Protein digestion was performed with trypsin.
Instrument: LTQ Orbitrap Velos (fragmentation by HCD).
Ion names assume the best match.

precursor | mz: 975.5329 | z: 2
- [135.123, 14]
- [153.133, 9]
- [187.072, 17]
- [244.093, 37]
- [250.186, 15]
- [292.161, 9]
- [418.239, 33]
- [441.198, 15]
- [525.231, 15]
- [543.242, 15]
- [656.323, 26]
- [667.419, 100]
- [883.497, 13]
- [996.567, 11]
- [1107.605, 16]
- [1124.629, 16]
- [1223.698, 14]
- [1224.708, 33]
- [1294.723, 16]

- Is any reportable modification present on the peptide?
  Yes, it is modified: a heavy SILAC label on K17 and a heavy SILAC label on K19.

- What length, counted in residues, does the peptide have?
  19 residues in total.

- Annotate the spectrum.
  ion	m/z
y1	153.13
y2	250.19
y6	667.42
y8	883.50
y9	996.57
y10	1124.63
y11	1223.70
y12	1294.72
b2	187.07
b3	244.09
b6	543.24
b7	656.32
y1-H2O	135.12
y10-NH3	1107.61
b6-H2O	525.23
int. PEGK(+6)	418.24

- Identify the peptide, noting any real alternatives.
  DAGEGLLAVQITDPEGK(+6)PK(+6) (confident, 99%)

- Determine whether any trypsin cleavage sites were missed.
  None present.

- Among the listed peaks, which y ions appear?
  y1, y2, y6, y8, y9, y10, y11 and y12.